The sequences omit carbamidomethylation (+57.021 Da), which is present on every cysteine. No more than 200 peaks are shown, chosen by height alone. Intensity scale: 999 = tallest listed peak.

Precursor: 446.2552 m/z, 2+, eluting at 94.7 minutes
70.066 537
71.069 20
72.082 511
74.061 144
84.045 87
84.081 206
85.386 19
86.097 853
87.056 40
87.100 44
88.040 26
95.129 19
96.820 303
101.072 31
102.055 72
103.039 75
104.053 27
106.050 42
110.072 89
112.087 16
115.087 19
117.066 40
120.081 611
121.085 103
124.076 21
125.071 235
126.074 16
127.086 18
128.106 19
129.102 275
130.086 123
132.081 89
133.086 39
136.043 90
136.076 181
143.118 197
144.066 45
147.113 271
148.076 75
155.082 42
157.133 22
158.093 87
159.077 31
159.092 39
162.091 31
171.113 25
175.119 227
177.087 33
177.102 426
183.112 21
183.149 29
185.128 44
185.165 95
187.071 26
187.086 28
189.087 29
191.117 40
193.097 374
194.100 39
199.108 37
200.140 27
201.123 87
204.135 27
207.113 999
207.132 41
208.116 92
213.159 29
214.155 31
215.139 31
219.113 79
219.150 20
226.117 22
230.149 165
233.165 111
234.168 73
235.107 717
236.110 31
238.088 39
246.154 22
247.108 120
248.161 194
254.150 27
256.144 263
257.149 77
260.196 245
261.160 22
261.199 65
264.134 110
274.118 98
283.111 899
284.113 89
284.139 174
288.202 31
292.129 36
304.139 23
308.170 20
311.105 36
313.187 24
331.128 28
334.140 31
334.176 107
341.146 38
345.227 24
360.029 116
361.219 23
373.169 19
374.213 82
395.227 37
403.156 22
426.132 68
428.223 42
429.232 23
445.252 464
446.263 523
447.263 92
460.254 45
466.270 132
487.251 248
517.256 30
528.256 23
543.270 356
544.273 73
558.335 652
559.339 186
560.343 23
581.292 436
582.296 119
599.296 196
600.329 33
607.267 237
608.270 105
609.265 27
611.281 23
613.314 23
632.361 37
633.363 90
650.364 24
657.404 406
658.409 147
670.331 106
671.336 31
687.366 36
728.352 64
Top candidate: SFVLAQAR (strong)
Modifications: none | Precursor error: -1.7 ppm | Bond coverage: 5 of 7 | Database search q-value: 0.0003 | Residues the ladder does not order: S1-F2, L4-A5
Peak identities:
207.113  a2+
86.097  imm L/I
235.107  b2+
558.335  y5+
120.081  imm F
72.082  imm V
657.404  y6+
175.119  y1+
559.339  y5+ 13C
658.409  y6+ 13C
334.176  b3+
121.085  imm F 13C
208.116  a2+ 13C
84.045  imm Q-NH3
158.093  y1-NH3+
374.213  y3+
87.100  imm L/I 13C
428.223  y4-NH3+
101.072  imm Q
236.110  b2+ 13C
313.187  int. LAQ
560.343  y5+ 13C2
246.154  y2+
112.087  imm R-NH3

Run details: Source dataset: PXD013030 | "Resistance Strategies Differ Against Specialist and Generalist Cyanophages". The sample: organism: Synechococcus; treatment: uninfected. The protease here was trypsin. Acquired on Q Exactive with HCD.